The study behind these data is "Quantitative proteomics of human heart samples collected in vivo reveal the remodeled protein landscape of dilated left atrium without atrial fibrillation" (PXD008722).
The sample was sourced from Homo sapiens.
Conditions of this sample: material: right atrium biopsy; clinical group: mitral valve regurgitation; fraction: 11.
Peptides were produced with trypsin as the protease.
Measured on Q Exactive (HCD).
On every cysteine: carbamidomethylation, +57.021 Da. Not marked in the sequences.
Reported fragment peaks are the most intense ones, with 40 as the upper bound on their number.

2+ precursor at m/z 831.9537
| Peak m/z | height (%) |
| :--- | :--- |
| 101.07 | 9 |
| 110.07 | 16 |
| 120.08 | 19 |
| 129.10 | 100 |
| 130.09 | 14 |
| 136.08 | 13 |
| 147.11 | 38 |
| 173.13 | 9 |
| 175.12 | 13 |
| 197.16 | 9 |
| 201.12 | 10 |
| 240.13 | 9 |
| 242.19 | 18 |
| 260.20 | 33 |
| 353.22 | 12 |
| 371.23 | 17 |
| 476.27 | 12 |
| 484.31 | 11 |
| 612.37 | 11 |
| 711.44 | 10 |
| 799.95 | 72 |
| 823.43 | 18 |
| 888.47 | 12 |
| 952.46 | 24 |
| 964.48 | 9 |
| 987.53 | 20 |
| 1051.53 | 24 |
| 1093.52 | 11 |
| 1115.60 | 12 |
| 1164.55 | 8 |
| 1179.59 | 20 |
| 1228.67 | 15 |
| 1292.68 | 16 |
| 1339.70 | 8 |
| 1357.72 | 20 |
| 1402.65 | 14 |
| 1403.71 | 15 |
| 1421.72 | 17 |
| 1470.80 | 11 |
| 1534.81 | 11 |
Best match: KLELQVESM(ox)LSEIK (confident, 99%)
PTMs: oxidation on M9; Chemical formula: C72H127N17O25S; Monoisotopic mass: 1661.8910 Da; Mass error: +1.1 ppm; Explained intensity: 84%; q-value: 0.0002; Species: Homo sapiens; Precursor neutral mass: 1661.893 Da
Fragment matches:
- 101.07: Q immonium
- 129.10: y1-H2O
- 130.09: y1-NH3
- 147.11: y1
- 173.13: internal LS-CO
- 201.12: internal LS
- 242.19: b2
- 260.20: y2
- 353.22: b3-H2O
- 371.23: b3
- 476.27: y4
- 484.31: b4
- 612.37: b5
- 711.44: b6
- 799.95: parent-CH4SO²⁺
- 823.43: y7
- 888.47: y8-CH4SO
- 952.46: y8
- 987.53: y9-CH4SO
- 1051.53: y9
- 1115.60: y10-CH4SO
- 1179.59: y10
- 1228.67: y11-CH4SO
- 1292.68: y11
- 1339.70: b12-CH4SO
- 1357.72: y12-CH4SO
- 1403.71: b12
- 1421.72: y12
- 1470.80: y13-CH4SO
- 1534.81: y13